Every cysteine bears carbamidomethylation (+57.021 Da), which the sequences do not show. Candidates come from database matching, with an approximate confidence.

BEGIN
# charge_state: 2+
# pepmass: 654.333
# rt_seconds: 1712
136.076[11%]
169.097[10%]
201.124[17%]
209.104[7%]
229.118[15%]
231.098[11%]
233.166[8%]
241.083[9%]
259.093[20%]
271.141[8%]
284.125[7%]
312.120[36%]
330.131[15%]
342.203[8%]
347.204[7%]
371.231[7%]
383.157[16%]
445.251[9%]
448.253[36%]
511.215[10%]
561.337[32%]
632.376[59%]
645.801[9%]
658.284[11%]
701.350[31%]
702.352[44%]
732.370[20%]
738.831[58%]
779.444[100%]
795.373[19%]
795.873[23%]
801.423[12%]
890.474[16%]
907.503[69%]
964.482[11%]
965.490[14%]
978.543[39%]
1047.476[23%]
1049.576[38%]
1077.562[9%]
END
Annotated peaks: a2+ = 231.098 | b2-H2O+ = 241.083 | b2+ = 259.093 | internal AAQ = 271.141 | b3-H2O+ = 312.120 | b3+ = 330.131 | y3+ = 347.204 | b4-H2O+ = 383.157 | y8-H2O++ = 445.251 | y4+ = 448.253 | b5-H2O+ = 511.215 | y5+ = 561.337 | y6+ = 632.376 | b6-H2O+ = 658.284 | y7+ = 779.444 | y8-NH3+ = 890.474 | y8+ = 907.503 | y9+ = 978.543 | y10+ = 1049.576
Leading candidate: EQ(deam)AAQFAITATR
Est. probability: 98%
Formula: C56H90N16O20
Calculated monoisotopic mass: 1306.6517 Da
Bond coverage: 8 of 11
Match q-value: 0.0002
Protein match: Uncharacterized protein (FEAC_20850, A0A0D8FSH9)
Location: 120-131
Protein's organism: Ferrimicrobium acidiphilum
Measured neutral mass: 1306.651 Da
Residues the ladder does not order: E1-Q2, A10-R12

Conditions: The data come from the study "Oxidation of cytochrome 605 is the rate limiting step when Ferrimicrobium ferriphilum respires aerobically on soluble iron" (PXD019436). Sample origin: Ferrimicrobium acidiphilum DSM 19497. The sample: strain: DSM 19497; material: cells. For digestion, trypsin was used. Which instrument and fragmentation? Orbitrap Fusion and HCD.